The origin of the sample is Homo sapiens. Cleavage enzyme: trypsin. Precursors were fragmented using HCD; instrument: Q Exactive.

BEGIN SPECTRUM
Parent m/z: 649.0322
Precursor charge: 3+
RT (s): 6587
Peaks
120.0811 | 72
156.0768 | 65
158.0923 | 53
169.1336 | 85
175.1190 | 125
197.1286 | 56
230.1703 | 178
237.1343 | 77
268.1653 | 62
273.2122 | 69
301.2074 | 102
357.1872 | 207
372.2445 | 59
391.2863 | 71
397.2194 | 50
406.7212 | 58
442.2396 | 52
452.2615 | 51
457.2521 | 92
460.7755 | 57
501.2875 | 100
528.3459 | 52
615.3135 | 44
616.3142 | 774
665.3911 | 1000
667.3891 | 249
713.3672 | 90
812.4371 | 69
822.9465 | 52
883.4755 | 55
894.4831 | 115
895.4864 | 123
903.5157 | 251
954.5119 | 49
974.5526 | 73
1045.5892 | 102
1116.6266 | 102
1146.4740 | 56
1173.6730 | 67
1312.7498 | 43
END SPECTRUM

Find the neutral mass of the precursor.
1944.075 Da, found by subtracting 1.00728 from the m/z and multiplying the difference by 3.

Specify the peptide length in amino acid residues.
18 residues long.

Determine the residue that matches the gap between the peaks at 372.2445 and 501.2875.
The step is 129.0430; glutamate (E) has residue mass 129.0426 and matches it.

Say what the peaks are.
{"y1": 175.1190, "y5": 457.2521, "y7": 667.3891, "y9^2": 460.7755, "y14^2": 665.3911, "y17^2": 822.9465, "b1": 301.2074, "b2": 372.2445, "b3": 501.2875, "b4": 616.3142, "b5": 713.3672, "b6": 812.4371, "b7": 883.4755, "b8": 954.5119, "y1-NH3": 158.0923, "y9-NH3": 903.5157, "y9-NH3^2": 452.2615, "y10-NH3": 974.5526, "y11-NH3": 1045.5892, "y12-NH3": 1116.6266, "y14-NH3": 1312.7498, "a1": 273.2122, "internal PV-CO": 169.1336, "internal PV": 197.1286, "internal PVA": 268.1653, "intact tag": 230.1703}

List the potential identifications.
(+229.16)-AAEDPVAAAPRPLPAGGR
Reliability: very strong, 99%
Not ruled out: none found

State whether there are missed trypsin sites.
The peptide contains none.